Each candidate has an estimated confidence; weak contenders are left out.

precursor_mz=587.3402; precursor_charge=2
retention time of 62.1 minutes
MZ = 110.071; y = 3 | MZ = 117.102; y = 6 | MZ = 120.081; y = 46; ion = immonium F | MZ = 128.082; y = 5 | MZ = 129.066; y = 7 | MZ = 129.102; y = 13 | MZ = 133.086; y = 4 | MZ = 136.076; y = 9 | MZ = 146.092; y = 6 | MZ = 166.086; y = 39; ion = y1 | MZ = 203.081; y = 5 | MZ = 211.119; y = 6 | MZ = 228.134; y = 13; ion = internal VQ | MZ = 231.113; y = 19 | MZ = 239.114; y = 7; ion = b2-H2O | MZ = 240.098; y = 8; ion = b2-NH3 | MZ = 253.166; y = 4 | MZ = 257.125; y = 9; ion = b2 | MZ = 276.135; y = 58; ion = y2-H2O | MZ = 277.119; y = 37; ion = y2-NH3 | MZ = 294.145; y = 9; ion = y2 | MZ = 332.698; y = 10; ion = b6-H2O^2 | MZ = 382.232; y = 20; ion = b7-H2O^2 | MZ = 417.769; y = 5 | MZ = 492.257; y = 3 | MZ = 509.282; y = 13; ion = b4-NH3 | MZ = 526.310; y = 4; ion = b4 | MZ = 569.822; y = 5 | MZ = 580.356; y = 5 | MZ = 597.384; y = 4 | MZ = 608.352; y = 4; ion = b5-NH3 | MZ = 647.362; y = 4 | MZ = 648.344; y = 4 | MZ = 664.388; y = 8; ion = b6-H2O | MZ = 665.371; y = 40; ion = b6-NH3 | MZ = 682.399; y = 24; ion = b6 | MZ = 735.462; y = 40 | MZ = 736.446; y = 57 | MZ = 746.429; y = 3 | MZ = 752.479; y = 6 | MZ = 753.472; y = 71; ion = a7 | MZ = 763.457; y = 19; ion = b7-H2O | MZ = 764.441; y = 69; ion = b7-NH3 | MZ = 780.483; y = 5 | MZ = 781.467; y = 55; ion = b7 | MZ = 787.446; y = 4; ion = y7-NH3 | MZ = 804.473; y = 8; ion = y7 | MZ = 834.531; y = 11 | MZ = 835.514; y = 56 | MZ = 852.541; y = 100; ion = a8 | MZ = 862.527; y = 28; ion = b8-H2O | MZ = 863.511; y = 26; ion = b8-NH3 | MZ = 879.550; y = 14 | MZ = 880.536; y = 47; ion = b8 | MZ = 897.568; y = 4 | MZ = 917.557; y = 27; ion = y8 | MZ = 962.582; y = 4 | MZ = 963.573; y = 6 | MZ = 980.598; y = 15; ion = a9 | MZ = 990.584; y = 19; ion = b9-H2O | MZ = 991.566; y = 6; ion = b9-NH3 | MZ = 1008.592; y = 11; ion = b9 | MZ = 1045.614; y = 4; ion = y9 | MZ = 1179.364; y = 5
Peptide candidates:
#1 QQIRVGVVQF - 99%
Elemental formula: C53H88N16O14 | Explained intensity: 72% | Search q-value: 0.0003 | Precursor neutral mass: 1172.666 Da | Order not shown by the fragments: V5-G6

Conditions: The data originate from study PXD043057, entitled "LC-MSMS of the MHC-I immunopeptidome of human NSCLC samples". Species sampled: Homo sapiens. The sample: material: lung tumor tissue; clinical group: non-small cell lung carcinoma; extract: MHC class I immunoprecipitation (W6/32), eluted peptides. Protease treatment was omitted before the peptides were measured. Recorded on orbitrap.